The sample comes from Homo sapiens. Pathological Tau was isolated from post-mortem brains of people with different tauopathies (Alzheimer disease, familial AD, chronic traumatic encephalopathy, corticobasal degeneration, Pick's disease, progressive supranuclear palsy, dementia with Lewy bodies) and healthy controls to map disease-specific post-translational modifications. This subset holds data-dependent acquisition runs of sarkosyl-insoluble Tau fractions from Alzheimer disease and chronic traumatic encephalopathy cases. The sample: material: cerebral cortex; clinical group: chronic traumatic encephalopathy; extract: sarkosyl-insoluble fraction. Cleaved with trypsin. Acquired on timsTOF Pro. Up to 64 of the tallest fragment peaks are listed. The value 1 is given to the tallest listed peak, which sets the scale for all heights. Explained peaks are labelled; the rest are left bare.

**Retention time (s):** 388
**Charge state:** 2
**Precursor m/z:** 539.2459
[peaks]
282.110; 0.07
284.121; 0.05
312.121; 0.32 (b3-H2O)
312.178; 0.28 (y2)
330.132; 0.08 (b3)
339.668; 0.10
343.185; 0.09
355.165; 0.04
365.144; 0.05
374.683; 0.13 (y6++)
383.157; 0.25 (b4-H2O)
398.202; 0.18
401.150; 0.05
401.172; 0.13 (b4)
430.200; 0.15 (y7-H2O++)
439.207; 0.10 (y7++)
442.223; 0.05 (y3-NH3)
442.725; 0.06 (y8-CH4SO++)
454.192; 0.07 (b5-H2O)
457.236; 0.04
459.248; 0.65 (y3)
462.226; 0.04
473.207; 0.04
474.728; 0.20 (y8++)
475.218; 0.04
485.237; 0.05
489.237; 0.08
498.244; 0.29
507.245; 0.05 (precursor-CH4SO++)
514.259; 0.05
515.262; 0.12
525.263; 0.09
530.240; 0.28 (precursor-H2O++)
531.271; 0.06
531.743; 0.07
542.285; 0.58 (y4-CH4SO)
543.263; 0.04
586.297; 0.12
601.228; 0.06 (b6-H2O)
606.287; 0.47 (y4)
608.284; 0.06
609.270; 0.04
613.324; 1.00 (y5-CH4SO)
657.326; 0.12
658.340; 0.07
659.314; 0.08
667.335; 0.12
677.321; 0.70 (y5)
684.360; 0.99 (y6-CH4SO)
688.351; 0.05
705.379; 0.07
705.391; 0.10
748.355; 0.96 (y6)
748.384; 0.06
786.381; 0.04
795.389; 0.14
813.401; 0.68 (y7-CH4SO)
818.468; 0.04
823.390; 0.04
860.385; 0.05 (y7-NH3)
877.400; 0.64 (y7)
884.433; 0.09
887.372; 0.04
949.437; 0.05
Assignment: EAEAAM[+15.9949]FHR
How sure: almost certain, 99%
Calculated mass: 1076.4709 Da
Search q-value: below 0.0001
Taxon: Homo sapiens
Measured neutral mass: 1076.477 Da